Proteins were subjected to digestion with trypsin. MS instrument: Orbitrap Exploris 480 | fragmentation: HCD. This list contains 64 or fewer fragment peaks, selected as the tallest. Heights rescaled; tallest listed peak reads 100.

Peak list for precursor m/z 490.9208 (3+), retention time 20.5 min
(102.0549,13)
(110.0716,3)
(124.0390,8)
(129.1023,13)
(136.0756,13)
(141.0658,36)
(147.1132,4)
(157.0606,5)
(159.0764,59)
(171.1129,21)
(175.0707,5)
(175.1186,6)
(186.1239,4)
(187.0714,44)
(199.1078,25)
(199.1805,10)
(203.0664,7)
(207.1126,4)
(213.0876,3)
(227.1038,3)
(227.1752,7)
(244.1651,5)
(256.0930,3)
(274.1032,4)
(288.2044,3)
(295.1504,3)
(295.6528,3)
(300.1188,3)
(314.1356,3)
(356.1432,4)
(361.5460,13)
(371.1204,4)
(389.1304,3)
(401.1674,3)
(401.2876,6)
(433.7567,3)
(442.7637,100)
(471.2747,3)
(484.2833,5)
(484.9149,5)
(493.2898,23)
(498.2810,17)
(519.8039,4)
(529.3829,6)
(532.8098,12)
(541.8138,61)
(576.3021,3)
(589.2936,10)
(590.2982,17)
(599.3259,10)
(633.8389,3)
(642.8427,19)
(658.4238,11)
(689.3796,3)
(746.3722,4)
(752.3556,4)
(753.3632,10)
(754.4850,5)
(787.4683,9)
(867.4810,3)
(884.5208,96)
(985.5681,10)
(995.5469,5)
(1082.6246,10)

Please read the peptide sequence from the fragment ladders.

Taking the precursor at m/z 490.9208 with its charge of 3+, we get a neutral mass of 1469.741 Da.

y series | from C-terminus | start H2O + H+ (19.018):
y1 175.1186: +156.1008 = R
y2 288.2044: +113.0858 = L/I
y3 401.2876: +113.0832 = L/I
y4 529.3829: +128.0953 = K
y5 658.4238: +129.0409 = E
y6 787.4683: +129.0445 = E
y7 884.5208: +97.0525 = P
y8 985.5681: +101.0473 = T
y9 1082.6246: +97.0565 = P
From the last y ion to the intact peptide (MH+): 388.12 = an unread stretch

Here is the b series, read from the N-terminus and starting from a proton (1.007):
b? 187.0714: +186.0641 = a mass that would fit W, or A + D, or E + G
b? 274.1032: +87.0318 = S
b? 389.1304: +115.0272 = D

Together the steps give <186.0641>SDPTPEEKLLR, with each open stretch written as its mass. Any L could be I.

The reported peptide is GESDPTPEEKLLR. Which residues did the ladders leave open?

- GE: calculated 186.064, observed 186.0641
The peptide's calculated mass is 1469.736 Da.

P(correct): 99%
Matched peaks: y7++ 442.7637, y7 884.5208, y9++ 541.8138, a2 159.0764, b2 187.0714, int PT 199.1078, y8++ 493.2898, int PT-CO 171.1129, y11++ 642.8427, imm E 102.0549, y9-H2O++ 532.8098, y5 658.4238, y9 1082.6246, y8 985.5681, y10++ 599.3259, int LL-CO 199.1805, y6 787.4683, int SD 203.0664, int LL 227.1752, y4 529.3829, y1 175.1186, y3 401.2876, int SD-CO 175.0707, y8-H2O++ 484.2833, p-H2O+++ 484.9149, b3 274.1032, int PEE 356.1432, b4-H2O 371.1204, int SDPT 401.1674, int PE 227.1038, b4 389.1304, b3-H2O 256.0930, y11-H2O++ 633.8389, y7-H2O++ 433.7567, int DP 213.0876, int DPT 314.1356, y2 288.2044, int SDP 300.1188